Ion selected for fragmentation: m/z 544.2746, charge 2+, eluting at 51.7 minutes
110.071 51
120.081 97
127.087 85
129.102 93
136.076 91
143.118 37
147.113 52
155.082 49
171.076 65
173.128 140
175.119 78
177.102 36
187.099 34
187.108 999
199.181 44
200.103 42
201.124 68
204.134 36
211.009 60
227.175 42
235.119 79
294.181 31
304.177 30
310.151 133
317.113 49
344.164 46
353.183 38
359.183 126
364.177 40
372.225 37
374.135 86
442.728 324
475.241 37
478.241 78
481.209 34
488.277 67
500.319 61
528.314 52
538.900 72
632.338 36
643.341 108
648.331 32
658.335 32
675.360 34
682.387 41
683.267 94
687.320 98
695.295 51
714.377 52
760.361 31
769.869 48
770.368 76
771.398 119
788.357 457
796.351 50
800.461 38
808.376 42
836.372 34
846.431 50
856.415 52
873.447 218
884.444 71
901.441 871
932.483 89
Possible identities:
1. FRPEEELPA - probable, 90%
PTMs: none
Calculated monoisotopic mass: 1086.5346 Da
Mass error: +0.1 ppm
Cleavages seen: 4 of 8
Species: Homo sapiens
Termini: one end was not made by the enzyme
Annotated peaks: 187.108: y(2) +PA | 687.320: y(6) | 304.177: b(2) +FR | 788.357: b(6) | 901.441: b(7) +L | 760.361: a(6) | 873.447: a(7) | 120.081: F immonium

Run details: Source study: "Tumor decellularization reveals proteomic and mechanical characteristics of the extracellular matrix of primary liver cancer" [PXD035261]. The sample analysed here came from Homo sapiens. The peptides result from digestion with trypsin. Instrument: Orbitrap Fusion Lumos, HCD.